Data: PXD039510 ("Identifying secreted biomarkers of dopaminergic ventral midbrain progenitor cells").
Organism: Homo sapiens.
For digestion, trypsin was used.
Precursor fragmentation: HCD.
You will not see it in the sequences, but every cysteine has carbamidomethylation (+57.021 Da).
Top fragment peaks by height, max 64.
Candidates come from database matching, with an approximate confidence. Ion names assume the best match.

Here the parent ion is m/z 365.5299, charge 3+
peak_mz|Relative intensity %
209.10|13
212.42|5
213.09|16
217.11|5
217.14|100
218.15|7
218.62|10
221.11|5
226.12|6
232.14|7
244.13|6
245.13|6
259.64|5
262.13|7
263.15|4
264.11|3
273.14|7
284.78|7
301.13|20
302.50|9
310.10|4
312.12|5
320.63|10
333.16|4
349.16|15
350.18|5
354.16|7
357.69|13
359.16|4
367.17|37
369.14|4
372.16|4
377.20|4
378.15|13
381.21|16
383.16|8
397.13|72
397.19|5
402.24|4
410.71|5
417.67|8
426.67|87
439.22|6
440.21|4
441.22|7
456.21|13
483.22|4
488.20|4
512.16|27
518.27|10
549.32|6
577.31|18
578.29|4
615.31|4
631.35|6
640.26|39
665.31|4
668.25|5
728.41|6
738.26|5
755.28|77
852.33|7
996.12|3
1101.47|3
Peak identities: y2 +AK at 218.15, y3 +Y at 381.21, y4 +H at 518.27, y4++ at 259.64, y5 +L at 631.35, y6 +P at 728.41, b2 +HA at 209.10, b4 +AS at 367.17, b6 +PL at 577.31, b7++ +H at 357.69, b8++ +Y at 439.22, b3-H2O at 262.13, b4-H2O at 349.16, a6 at 549.32
Assignment: HAASPLHYAK, secure, 99%
Formula: C50H75N15O13 | Monoisotopic mass: 1093.5669 Da | Precursor error: +0.9 ppm | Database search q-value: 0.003 | From protein: BTB/POZ domain-containing protein 17 (BTBD17, A6NE02) | Peptide ends: one end was not made by the enzyme